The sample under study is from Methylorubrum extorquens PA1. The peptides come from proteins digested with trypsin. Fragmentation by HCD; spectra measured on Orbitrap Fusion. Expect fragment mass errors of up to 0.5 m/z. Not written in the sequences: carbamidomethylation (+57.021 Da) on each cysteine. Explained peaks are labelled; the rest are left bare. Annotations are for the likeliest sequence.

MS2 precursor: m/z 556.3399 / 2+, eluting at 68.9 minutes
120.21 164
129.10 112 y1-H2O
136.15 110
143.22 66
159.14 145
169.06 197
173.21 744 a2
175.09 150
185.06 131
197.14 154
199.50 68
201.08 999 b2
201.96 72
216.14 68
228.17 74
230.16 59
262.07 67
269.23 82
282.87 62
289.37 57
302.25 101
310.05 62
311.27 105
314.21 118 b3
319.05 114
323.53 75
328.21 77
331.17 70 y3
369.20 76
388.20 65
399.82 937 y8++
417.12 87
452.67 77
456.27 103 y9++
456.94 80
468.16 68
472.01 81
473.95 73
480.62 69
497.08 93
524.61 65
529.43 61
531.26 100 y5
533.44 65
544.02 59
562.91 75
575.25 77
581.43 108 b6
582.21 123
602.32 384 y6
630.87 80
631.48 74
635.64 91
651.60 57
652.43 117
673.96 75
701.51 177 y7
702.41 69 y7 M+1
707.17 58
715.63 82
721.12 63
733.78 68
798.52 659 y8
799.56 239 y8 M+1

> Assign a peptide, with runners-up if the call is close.
SLLPVAEALAK - secure, 99%

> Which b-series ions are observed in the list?
b2, b3 and b6.

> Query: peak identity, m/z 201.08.
The signal at m/z 201.08 is annotated b2: the first 2 residues (SL), charge 1+.

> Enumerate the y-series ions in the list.
y3, y5, y6, y7, y8 and y9.